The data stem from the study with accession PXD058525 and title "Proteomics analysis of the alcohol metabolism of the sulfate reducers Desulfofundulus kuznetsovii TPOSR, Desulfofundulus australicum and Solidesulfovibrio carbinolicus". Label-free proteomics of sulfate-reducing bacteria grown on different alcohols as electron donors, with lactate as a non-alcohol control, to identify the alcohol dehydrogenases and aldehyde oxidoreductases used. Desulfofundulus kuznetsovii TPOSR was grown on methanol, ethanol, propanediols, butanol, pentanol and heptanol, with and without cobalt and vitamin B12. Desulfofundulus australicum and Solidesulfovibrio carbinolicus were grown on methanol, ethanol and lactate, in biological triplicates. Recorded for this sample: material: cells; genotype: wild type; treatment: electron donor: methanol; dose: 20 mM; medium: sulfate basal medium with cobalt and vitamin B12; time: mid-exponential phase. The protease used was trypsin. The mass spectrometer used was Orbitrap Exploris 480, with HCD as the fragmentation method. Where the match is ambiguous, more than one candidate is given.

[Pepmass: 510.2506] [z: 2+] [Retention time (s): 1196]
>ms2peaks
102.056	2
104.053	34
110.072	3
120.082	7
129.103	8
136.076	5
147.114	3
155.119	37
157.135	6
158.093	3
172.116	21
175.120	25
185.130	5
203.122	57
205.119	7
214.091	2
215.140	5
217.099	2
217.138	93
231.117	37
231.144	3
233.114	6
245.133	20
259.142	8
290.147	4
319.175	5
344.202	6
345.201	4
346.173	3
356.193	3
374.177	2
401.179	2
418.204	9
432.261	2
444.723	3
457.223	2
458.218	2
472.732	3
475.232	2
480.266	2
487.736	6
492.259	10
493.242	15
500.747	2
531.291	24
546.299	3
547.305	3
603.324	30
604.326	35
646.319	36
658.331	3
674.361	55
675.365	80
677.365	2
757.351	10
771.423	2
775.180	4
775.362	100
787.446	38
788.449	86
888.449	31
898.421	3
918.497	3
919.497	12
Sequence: MLEDLQDR 99%
Modified residues: none; Elemental formula: C41H70N12O16S; Calculated monoisotopic mass: 1018.4753 Da; Bond coverage: 7 of 7; Protein: Uncharacterized protein (C3Y92_08345, A0A4P6I0J3); Neutral mass: 1018.487 Da; Order not shown by the fragments: none
Explained peaks: Imm-E (102.056), Imm-M (104.053), y1-NH3 (158.093), y1 (175.120), a2 (217.138), b2 (245.133), y2 (290.147), b3 (374.177), y3-NH3 (401.179), y3 (418.204), y7^2+ (444.723), y4 (531.291), y5 (646.319), y6-H2O (757.351), y6 (775.362), y7 (888.449)
Probably co-isolated: VMIAGNIGSR/2 at m/z 509.28, with b2 (231.117), y3 (319.175), b3 (344.202), y4 (432.261), y5 (546.299), y6 (603.324), y7 (674.361), y8 (787.446)